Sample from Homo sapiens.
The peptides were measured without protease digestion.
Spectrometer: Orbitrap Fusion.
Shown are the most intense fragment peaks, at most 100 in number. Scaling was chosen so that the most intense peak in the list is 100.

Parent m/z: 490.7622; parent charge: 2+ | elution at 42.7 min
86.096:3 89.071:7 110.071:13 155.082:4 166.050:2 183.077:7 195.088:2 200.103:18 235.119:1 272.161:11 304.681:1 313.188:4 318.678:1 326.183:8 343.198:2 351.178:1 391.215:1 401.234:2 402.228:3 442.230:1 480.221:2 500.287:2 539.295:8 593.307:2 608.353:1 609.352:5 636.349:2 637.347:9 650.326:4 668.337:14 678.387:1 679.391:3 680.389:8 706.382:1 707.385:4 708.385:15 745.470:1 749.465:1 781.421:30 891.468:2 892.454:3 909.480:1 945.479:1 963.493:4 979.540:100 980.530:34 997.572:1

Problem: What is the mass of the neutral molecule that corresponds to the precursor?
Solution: Evaluating 2 × (m/z − 1.00728) gives 979.510 Da.

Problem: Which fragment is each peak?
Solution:
326.183 → y3 +HGL
539.295 → y6 +GGV
668.337 → y7 +E
781.421 → y8 +I
391.215 → y8^2
909.480 → y9 +Q
200.103 → b2 +AQ
313.188 → b3 +I
442.230 → b4 +E
650.326 → y7-H2O
891.468 → y9-H2O
892.454 → y9-NH3
183.077 → b2-NH3
351.178 → int GGVH
86.096 → immonium L/I
110.071 → immonium H

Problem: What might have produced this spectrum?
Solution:
1. AQIEGGVHGL (99%)
Apparently also in the isolation window: RMLPHAPGV, 2+, precursor 489.27. Ions: y3 272.161, y4 343.198, b3 401.234, b6 706.382